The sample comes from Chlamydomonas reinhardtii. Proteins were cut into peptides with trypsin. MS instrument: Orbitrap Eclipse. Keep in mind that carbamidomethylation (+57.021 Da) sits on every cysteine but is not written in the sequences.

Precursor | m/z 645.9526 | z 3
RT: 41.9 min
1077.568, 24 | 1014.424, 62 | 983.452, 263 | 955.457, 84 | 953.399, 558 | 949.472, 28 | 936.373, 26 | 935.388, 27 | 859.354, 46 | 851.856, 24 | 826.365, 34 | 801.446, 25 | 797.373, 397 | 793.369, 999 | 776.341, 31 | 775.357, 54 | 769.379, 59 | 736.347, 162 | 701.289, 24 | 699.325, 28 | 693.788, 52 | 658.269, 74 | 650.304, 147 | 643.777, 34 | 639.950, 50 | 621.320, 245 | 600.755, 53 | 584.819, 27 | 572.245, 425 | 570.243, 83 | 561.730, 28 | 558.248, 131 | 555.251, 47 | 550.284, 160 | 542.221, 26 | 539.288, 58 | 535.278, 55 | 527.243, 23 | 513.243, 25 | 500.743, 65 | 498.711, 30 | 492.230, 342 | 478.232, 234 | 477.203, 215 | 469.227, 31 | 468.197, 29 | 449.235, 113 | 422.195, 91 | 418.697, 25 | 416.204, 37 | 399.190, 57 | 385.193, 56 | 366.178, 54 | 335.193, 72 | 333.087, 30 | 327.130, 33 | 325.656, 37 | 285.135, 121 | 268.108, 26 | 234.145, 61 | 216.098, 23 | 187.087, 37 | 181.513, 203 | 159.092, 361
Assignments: 234.145 y2, 335.193 y3, 449.235 y4, 550.284 y5, 621.320 y6, 736.347 y7, 793.369 y8, 953.399 y9, 477.203 y9(2+), 570.243 y10(2+), 643.777 y11(2+), 701.289 y12(2+), 826.365 y14(2+), 285.135 b2, 422.195 b3, 535.278 b4, 650.304 b5, 325.656 b5(2+), 797.373 b6, 399.190 b6(2+), 983.452 b7, 492.230 b7(2+), 572.245 b8(2+), 600.755 b9(2+), 658.269 b10(2+), 693.788 b11(2+), 851.856 b14(2+), 775.357 y8-18, 776.341 y8-17, 935.388 y9-18, 936.373 y9-17, 468.197 y9-18(2+), 561.730 y10-17(2+), 769.379 a6, 955.457 a7, 639.950 prec-18(3+), 216.098 internal TN, 333.087 internal CGD, 366.178 internal HID, 513.243 internal HIDF
Candidates:
  FHHIDFWCGDATNTSK, probability 99%
Modifications: only the fixed ones
Molecular formula: C86H118N24O26S
Monoisotopic mass: 1934.8370 Da
Precursor error: -0.5 ppm
Share of listed intensity explained: 77%
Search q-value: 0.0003
Protein match: 4-hydroxyphenylpyruvate dioxygenase (hppd1, C0M659)
Position in protein: 38-53
Taxon: Chlamydomonas reinhardtii
Neutral mass: 1934.836 Da